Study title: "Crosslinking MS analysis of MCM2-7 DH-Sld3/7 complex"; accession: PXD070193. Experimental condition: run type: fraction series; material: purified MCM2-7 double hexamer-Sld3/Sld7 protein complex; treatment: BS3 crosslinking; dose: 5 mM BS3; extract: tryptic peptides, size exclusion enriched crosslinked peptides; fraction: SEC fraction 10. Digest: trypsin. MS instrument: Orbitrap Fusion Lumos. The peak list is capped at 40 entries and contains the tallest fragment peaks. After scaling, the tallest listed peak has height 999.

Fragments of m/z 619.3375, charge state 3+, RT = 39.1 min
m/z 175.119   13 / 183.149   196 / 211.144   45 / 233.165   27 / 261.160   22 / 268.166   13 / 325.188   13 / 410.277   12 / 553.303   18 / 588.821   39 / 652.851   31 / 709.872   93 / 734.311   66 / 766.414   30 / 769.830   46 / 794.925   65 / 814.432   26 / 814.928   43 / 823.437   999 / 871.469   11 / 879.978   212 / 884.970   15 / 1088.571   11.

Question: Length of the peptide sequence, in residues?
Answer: It has 18 residues.

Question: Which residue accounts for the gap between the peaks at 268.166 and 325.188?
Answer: gap=57.022; residue=glycine (G); residue mass=57.021

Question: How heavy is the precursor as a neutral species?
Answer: 1854.991 Da [(m/z − 1.00728) × 3].

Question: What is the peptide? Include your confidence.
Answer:
1. PIGGLNQASGTSLSEIRR, probability 99%

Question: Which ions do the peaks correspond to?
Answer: 175.119 (y1), 183.149 (a2), 211.144 (b2), 268.166 (b3), 325.188 (b4), 553.303 (y10++), 588.821 (y11++), 652.851 (y12++), 709.872 (y13++), 766.414 (y14++), 794.925 (y15++), 814.432 (y16-H2O++), 814.928 (y16-NH3++), 823.437 (y16++), 871.469 (y17-NH3++), 879.978 (y17++), 1088.571 (y10-NH3)

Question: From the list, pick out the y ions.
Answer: y1, y10, y11, y12, y13, y14, y15, y16 and y17.